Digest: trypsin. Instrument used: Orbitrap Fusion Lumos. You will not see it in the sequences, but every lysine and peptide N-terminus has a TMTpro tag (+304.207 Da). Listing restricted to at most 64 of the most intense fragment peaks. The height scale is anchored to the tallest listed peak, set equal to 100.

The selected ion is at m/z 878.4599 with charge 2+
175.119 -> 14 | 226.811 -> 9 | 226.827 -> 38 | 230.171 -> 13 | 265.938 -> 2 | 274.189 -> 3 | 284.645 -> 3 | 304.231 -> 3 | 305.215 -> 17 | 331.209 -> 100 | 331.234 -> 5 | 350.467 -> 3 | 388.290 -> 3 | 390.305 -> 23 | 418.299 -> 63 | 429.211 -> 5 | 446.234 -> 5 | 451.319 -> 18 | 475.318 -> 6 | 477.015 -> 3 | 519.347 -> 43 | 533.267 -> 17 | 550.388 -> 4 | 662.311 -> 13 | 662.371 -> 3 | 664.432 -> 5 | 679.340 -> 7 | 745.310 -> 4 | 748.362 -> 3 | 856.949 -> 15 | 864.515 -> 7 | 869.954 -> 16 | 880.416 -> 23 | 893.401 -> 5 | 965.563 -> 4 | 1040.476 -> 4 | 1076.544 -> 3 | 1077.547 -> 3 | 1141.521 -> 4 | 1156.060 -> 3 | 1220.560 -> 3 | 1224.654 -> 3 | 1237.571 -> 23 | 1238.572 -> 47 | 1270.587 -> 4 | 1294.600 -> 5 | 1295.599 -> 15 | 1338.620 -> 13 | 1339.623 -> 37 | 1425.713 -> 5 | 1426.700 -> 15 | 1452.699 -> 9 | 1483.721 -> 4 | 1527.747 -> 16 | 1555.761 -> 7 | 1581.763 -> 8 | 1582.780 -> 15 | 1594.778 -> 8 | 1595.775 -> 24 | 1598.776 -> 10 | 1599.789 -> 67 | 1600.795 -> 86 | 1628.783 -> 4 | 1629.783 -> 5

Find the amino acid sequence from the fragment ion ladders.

Precursor m/z 878.4599 at 2+ works out to 1754.905 Da neutral mass.

We read the y series from the C-terminus, starting from water plus a proton (19.018):
y1 175.119: +156.101 = R
y2 274.189: +99.070 = V
y3 331.209: +57.020 = G
y4 446.234: +115.025 = D
y5 533.267: +87.033 = S
y6 662.311: +129.044 = E
y 1237.571: +575.260 = residues left unassigned
y 1338.620: +101.049 = T
How far from the last y ion to MH+? 417.29 = L/I with the terminal +304.21

b ions read from the N-terminal end; the starting point is a proton (1.007):
b1 418.299: +417.292 = L/I with the terminal +304.21
b2 519.347: +101.048 = T
b 864.515: +345.168 = residues left unassigned
b 965.563: +101.048 = T
b 1425.713: +460.150 = residues left unassigned
From the last b ion to the whole peptide (MH+, less water): 312.19 = a mass that would fit R + R

Given the precursor mass, the b ion at 965.563 and the y ion at 662.311 break bonds that are 129.05 apart: E

Sequence with mass gaps: LT<345.168>TEESDGVR. Leu and Ile weigh the same, so both are written L.

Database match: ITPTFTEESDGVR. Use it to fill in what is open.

- PTF: calculated 345.169, observed 345.168
Whole peptide: calculated 1754.901 Da, measured 1754.905.

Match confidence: 0.99
Ions assigned:
- y1, 175.119
- y2, 274.189
- tag ion, 305.215
- y3, 331.209
- a1, 390.305
- b1, 418.299
- y4-NH3, 429.211
- y4, 446.234
- b2, 519.347
- y5, 533.267
- y6, 662.311
- b5, 864.515
- prec-NH3(2+), 869.954
- b6, 965.563
- y11, 1237.571
- y12, 1338.620
- b10, 1425.713